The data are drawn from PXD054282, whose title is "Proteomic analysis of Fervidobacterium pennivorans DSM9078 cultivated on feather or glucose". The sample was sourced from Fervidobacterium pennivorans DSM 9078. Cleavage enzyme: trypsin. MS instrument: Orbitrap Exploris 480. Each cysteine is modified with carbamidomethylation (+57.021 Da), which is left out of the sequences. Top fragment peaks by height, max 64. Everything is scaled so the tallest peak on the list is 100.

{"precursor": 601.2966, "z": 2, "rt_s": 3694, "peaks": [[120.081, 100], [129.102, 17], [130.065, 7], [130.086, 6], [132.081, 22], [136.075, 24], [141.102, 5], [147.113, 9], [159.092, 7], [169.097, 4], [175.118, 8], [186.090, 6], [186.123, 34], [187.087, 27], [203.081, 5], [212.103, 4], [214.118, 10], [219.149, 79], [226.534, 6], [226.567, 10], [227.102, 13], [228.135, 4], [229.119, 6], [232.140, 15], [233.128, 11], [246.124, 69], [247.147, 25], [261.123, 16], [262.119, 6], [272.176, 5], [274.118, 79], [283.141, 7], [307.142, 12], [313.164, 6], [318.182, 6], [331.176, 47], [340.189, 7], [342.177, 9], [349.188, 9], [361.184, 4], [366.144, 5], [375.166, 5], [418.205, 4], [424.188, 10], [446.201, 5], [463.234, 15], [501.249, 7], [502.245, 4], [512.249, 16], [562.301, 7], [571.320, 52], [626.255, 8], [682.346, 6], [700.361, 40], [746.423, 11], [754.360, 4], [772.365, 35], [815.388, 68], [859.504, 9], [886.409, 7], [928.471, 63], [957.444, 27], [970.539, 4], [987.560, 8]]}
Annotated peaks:
159.092: W immonium
175.118: y1
232.140: y2
246.124: a2
274.118: b2
340.189: internal EPI
361.184: y3
571.320: y5
682.346: y6-H2O
700.361: y6
815.388: y7
928.471: y8
Best match: SWIDEPIEGR
Reliability: 0.99
Precursor error: +1.0 ppm
Bond coverage: 7 of 9
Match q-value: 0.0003
Protein: Hypoxanthine phosphoribosyltransferase (Ferpe_2046, H9UF00)
Residues: 80-89
Organism: Fervidobacterium pennivorans
Measured neutral mass: 1200.579 Da
Stretches of unproven order: S1-W2, P6-I7
Another precursor seems to contribute: NVQLALVGVCK, charge 2, m/z 600.84; its peaks: y1 147.113, b2 214.118, y2 307.142, b3 342.177, y4 463.234, y5 562.301, y7 746.423, y8 859.504, y9 987.560